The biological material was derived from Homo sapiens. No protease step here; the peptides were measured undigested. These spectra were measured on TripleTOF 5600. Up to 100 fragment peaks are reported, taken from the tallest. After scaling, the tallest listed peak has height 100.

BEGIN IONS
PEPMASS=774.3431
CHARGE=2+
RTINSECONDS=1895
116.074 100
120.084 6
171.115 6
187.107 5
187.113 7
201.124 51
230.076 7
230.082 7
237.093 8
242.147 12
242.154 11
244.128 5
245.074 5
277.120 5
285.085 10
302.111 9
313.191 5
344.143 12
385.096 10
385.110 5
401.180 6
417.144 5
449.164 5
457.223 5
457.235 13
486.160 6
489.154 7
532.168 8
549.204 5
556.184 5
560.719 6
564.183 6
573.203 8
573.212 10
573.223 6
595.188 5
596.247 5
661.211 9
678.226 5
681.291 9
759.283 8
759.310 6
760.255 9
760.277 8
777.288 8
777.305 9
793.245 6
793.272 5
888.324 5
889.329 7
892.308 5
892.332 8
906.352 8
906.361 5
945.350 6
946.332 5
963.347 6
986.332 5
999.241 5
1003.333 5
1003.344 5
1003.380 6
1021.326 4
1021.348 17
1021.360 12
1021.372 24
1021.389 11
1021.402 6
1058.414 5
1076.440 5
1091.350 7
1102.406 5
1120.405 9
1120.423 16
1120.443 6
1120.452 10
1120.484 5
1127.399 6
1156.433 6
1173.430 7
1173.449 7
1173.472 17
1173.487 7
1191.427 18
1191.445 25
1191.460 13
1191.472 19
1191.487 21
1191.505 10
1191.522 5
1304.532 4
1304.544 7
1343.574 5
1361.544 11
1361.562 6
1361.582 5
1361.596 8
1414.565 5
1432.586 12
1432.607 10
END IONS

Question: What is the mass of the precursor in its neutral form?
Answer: It comes to 1546.672 Da, via (m/z − 1.00728) × 2.

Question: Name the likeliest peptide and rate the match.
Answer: DIDNDGFEDVAIGAP, probability 99%

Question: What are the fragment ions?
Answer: y2 +AP 187.107, y3 +G 244.128, b3 +DID 344.143, b5 +ND 573.212, b7 +GF 777.305, b8 +E 906.352, b9 +D 1021.372, b10 +V 1120.443, b11 +A 1191.487, b12 +I 1304.544, b13 +G 1361.582, b14 +A 1432.607, b5-NH3 556.184, b7-H2O 759.283, b7-NH3 760.277, b8-H2O 888.324, b8-NH3 889.329, b9-H2O 1003.380, b11-H2O 1173.472, b13-H2O 1343.574, a2 201.124, int. AIG 242.147, int. DGFE 449.164

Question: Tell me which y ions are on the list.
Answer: y2 and y3.